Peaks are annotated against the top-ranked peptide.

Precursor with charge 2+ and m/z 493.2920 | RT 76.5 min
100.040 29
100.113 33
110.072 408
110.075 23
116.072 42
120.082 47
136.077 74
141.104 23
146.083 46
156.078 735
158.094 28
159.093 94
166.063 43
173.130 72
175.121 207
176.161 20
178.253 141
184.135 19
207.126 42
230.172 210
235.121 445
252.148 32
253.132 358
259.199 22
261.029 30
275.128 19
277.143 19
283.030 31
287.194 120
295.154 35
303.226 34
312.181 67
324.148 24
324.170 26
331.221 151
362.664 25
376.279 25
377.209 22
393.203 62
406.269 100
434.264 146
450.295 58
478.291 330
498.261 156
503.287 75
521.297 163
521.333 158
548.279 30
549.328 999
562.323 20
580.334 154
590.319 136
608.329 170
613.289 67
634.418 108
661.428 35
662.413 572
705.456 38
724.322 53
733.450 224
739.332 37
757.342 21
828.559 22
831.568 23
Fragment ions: 156.078 y1; 253.132 y2; 324.170 y3; 331.221 b1; 478.291 b2; 549.328 b3; 662.413 b4; 733.450 b5; 235.121 y2-H2O; 303.226 a1; 450.295 a2; 521.333 a3; 634.418 a4; 705.456 a5; 110.072 imm. H; 120.082 imm. F; 230.172 intact tag
Peptide candidates: {"[+229.1629]-TFAIAPH": 0.98}
Modified residues: a TMT 6/10/11-plex tag on the N-terminus
Error: +10.0 ppm
Intensity explained: 63%
Bonds covered: 6 of 6
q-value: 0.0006
Observed mass: 984.569 Da
Residues whose order the peaks leave open: none

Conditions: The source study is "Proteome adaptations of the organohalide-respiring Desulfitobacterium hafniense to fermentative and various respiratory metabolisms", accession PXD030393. The sample derives from Desulfitobacterium hafniense DCB-2. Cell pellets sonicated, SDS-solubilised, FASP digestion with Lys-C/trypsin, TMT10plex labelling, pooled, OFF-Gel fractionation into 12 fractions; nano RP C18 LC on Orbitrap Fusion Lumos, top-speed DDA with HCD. Sample details: strain: DCB-2; material: cells; extract: OFF-Gel peptide fraction; fraction: 10. The digestion used trypsin. Acquired on Orbitrap Fusion Lumos with HCD.